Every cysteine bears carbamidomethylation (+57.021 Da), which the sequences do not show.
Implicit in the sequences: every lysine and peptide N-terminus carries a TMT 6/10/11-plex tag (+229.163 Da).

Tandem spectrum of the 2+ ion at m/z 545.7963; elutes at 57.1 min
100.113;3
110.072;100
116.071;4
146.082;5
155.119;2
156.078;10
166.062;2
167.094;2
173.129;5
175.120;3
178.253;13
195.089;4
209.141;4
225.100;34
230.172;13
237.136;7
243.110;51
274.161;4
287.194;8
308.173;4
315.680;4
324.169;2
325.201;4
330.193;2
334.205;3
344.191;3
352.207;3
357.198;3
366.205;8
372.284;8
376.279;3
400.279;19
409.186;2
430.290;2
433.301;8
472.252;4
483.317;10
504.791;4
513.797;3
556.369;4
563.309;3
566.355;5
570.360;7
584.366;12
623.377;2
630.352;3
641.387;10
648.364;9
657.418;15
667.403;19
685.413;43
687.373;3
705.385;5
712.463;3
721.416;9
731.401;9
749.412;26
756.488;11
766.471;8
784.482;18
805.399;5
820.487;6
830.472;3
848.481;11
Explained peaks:
| m/z | ion |
|---|---|
| 110.072 | Imm-H |
| 243.110 | y2 |
| 685.413 | b5-CH4SO |
| 225.100 | y2-H2O |
| 749.412 | b5 |
| 400.279 | b2 |
| 784.482 | b6-CH4SO |
| 230.172 | tag ion |
| 584.366 | b4-CH4SO |
| 848.481 | b6 |
| 483.317 | b3-CH4SO |
| 731.401 | b5-H2O |
| 648.364 | b4 |
| 721.416 | a5 |
| 372.284 | a2 |
| 287.194 | b1 |
| 237.136 | internal VH |
| 820.487 | a6 |
| 209.141 | internal VH-CO |
| 630.352 | b4-H2O |
| 513.797 | prec-CH4SO^2 |
| 830.472 | b6-H2O |
| 324.169 | y3-H2O |
Suggested sequence: GLM(ox)TTVHS
Probability: 99%
Alternative assignments: none
Modifications: oxidation on M3; Theoretical neutral mass: 1089.5691 Da; Precursor mass error: +8.2 ppm; Explained intensity: 65%; Cleavages seen: 5 of 7; Protein match: Glyceraldehyde-3-phosphate dehydrogenase (Dhaf_2781, B8FX86); Residues: 173-180; Protein's organism: Desulfitobacterium hafniense; Measured neutral mass: 1089.578 Da

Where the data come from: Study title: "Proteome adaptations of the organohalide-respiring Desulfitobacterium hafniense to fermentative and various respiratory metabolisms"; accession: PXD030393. This sample is of Desulfitobacterium hafniense DCB-2 origin. Conditions of this sample: strain: DCB-2; material: cells; extract: OFF-Gel peptide fraction; fraction: 10. The protease here was trypsin. The instrument was Orbitrap Fusion Lumos, and the fragmentation method was HCD.